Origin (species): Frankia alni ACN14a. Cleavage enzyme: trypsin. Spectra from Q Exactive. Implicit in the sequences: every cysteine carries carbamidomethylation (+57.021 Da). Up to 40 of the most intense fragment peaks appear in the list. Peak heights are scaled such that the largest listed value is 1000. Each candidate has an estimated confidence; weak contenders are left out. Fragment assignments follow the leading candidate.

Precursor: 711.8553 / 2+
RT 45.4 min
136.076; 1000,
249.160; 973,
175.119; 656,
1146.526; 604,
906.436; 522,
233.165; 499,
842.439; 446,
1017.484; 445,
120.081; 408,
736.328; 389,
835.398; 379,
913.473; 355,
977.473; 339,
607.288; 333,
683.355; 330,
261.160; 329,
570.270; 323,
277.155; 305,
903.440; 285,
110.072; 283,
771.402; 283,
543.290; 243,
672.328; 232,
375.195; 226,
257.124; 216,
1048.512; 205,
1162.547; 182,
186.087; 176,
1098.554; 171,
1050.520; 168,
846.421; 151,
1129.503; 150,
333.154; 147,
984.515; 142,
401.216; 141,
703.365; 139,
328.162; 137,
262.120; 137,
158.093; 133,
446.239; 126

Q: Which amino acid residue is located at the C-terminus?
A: Arginine, symbol R.

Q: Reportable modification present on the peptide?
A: Yes, it carries oxidation on M11.

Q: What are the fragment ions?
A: 175.119: y1, 906.436: y8, 233.165: a2, 842.439: y8-CH4SO, 120.081: immonium F, 736.328: y6, 835.398: y7, 913.473: y9-CH4SO, 977.473: y9, 607.288: y5, 261.160: b2, 771.402: y7-CH4SO, 543.290: y5-CH4SO, 672.328: y6-CH4SO, 257.124: int(NAA), 1048.512: y10, 1162.547: y11, 1098.554: y11-CH4SO, 333.154: int(FNA), 984.515: y10-CH4SO, 328.162: int(NAAA), 158.093: y1-NH3, 446.239: b4

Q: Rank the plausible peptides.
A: LFNAAAVEGIM[Oxidation]DR (confidence 99%)
Probably mixed in: LYENGYITYMR (2+), giving 277.155: b2, 570.270: y4, 683.355: y5, 846.421: y6, 903.440: y7, 1017.484: y8, 1146.526: y9